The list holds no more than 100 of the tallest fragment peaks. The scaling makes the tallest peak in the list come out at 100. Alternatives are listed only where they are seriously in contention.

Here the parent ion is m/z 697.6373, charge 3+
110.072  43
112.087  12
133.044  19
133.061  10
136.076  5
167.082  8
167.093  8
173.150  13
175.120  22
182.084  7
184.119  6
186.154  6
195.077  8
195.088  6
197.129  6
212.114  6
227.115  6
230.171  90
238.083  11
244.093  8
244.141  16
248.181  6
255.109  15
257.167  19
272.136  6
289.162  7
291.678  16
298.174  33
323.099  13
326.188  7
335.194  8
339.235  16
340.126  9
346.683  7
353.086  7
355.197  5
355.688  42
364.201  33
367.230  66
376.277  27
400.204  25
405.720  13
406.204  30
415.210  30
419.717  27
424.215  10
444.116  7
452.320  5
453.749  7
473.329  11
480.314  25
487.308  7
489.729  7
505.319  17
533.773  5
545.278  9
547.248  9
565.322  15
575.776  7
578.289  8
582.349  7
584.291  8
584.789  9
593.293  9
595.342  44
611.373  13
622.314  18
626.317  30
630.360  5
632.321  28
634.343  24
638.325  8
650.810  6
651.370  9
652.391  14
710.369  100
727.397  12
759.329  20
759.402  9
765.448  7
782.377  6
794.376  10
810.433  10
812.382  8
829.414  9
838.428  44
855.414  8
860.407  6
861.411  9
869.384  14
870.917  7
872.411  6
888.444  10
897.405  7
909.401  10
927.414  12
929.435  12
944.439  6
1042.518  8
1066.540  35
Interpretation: [+229.1629]-HLDDQLDC[+57.0215]SS[+79.9663]LRS[+79.9663]R
Match confidence: 65%
Alternatives: [+229.1629]-HLDDQLDC[+57.0215]S[+79.9663]SLRS[+79.9663]R, 30%
Positional isomers that this scan does not fully resolve.
From protein: Trafficking protein particle complex subunit 10 (Trappc10, Q3TLI0)
Measured neutral mass: 2089.890 Da
Peak assignments (top candidate): 110.072 imm. H; 112.087 imm. R-NH3; 133.044 imm. C(cam); 175.120 y1+; 184.119 b1++; 230.171 tag ion; 244.141 y2-H3PO4+; 257.167 y4-H3PO4++; 298.174 b3++; 339.235 a1+; 346.683 b4-H2O++; 355.688 b4++; 367.230 b1+; 419.717 b5++; 452.320 a2+; 480.314 b2+; 533.773 b7++; 593.293 y4-H2O+; 595.342 b3+; 710.369 b4+; 810.433 a5+; 838.428 b5+; 1066.540 b7+

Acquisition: The specimen is from Mus musculus. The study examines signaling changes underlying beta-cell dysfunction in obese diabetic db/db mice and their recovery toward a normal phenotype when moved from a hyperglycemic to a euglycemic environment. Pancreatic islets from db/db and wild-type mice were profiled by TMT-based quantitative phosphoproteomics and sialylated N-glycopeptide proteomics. Sample details: strain: C57BL/6J; material: pancreatic islets.